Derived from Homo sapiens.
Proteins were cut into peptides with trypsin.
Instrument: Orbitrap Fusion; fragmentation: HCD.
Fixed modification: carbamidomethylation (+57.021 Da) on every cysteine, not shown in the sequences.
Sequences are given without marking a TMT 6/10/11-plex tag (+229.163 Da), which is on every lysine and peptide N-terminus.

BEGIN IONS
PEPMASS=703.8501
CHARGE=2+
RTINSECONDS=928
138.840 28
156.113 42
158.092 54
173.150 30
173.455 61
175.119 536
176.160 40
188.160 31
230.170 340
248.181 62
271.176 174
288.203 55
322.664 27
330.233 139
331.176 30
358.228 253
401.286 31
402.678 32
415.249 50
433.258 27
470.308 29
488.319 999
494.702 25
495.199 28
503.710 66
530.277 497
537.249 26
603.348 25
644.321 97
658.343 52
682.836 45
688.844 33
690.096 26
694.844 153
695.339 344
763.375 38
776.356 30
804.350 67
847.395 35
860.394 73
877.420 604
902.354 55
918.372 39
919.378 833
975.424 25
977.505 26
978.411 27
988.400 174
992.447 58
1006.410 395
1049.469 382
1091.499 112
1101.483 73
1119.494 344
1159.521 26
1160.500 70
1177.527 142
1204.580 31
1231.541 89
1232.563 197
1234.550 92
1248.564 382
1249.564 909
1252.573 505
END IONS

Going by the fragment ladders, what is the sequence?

Precursor m/z = 703.8501, charge = 2+, neutral mass = 1405.686 Da.

For the y series, read from the C-terminus and start from water plus a proton (19.018):
y1 175.119: +156.101 = R
y2 288.203: +113.084 = L/I
y3 401.286: +113.083 = L/I
y4 488.319: +87.033 = S
y5 603.348: +115.029 = D
y6 763.375: +160.027 = C(+57.02)
y7 877.420: +114.045 = N
y8 992.447: +115.027 = D
y9 1049.469: +57.022 = G
Going from the last y ion to the whole peptide (MH+): 357.22 = Q with the terminal +229.16

We read the b series from the N-terminus, starting from a proton (1.007):
b1 358.228: +357.221 = Q with the terminal +229.16
b2 415.249: +57.021 = G
b3 530.277: +115.028 = D
b4 644.321: +114.044 = N
b5 804.350: +160.029 = C(+57.02)
b6 919.378: +115.028 = D
b7 1006.410: +87.032 = S
b8 1119.494: +113.084 = L/I
Whole peptide (MH+, less water) minus the last b ion: 269.19 = perhaps L/I + R (order unknown)

Match: QGDNCDSIIR, calculated mass 1405.682 Da. The ladders do not distinguish L from I.

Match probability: 0.99
Marked peaks: y4 (488.319); b6 (919.378); y7 (877.420); y1 (175.119); b3 (530.277); b7 (1006.410); y9 (1049.469); parent-NH3++ (695.339); b8 (1119.494); whole tag (230.170); b1 (358.228); b7-H2O (988.400); y2-NH3 (271.176); parent-H2O++ (694.844); a1 (330.233); a8 (1091.499); b4 (644.321); y7-NH3 (860.394); b8-H2O (1101.483); b5 (804.350); y8 (992.447); y2 (288.203); b6-NH3 (902.354); y1-NH3 (158.092); b2 (415.249); y6 (763.375); y3 (401.286); a5 (776.356); y4-H2O (470.308); a7 (978.411); y5 (603.348); y8-NH3 (975.424)